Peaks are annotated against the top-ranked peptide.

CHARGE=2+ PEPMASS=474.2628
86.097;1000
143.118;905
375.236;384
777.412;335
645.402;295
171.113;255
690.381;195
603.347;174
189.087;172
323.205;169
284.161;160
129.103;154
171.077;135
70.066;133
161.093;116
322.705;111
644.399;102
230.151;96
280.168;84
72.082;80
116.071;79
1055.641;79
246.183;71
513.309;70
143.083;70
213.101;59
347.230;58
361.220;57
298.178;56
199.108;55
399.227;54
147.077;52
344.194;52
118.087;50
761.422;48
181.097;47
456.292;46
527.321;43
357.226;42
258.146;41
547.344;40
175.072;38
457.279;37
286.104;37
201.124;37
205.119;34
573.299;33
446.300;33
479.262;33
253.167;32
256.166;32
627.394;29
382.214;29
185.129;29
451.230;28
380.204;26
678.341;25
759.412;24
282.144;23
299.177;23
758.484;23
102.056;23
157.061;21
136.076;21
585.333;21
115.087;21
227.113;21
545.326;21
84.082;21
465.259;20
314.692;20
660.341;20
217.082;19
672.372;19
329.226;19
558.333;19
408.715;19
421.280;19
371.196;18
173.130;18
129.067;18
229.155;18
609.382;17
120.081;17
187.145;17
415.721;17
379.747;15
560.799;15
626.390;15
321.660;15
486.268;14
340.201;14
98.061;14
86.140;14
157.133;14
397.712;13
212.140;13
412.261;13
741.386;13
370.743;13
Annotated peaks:
mz,ion
118.087,y1 +V
205.119,y2 +S
361.220,y3 +R
603.347,y5 +EL
690.381,y6 +S
777.412,y7 +S
171.113,b2 +GL
258.146,b3 +S
415.721,b8²⁺
344.194,y3-NH3
456.292,y4-H2O
457.279,y4-NH3
585.333,y5-H2O
672.372,y6-H2O
380.204,y7-H2O²⁺
143.118,a2
230.151,a3
465.259,prec-H2O²⁺
147.077,int. SS-CO
157.061,int. SS-H2O
173.130,int. LS-CO
175.072,int. SS
189.087,int. SE-CO
201.124,int. LS
217.082,int. SE
357.226,int. LRS
486.268,int. SELR
72.082,imm V
86.097,imm L/I
102.056,imm E
What it could be:
* GLSSELRSV [0.99]
Molecular formula: C39H70N12O15 | Calculated monoisotopic mass: 946.5084 Da | Mass error: +2.8 ppm | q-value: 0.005 | Observed mass: 946.511 Da | Order not shown by the fragments: G1-L2, E5-L6

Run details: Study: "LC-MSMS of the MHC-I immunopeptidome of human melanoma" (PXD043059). The sample was sourced from Homo sapiens. Sample conditions: extract: MHC class I immunoprecipitated peptides. The samples were not digested with a protease. Spectrometer: orbitrap.